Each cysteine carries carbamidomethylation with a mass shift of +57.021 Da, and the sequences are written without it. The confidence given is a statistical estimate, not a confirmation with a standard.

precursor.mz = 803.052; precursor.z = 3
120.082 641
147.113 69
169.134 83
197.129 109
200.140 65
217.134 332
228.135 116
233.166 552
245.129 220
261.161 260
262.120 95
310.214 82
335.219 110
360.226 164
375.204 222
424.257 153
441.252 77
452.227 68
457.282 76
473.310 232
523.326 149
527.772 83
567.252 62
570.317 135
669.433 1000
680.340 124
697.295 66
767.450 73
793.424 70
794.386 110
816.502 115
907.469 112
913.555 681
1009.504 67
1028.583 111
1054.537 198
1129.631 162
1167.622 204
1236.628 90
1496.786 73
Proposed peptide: ADFFEPFITGLSNATVDQFCK
Estimated probability: 60%
Other possibilities: nothing close
Measured neutral mass: 2406.134 Da
Explained peaks:
mz,ion
120.082,immonium F
147.113,y1
697.295,y5

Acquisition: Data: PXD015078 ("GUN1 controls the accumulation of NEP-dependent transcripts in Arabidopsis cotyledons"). The analysed material came from Arabidopsis thaliana. The sample: strain: Col-0; genotype: wild type; material: seedlings (cotyledons); treatment: lincomycin; time: 6 days after sowing; extract: soluble protein fraction. Proteolysis was carried out with trypsin. Instrument | Q Exactive.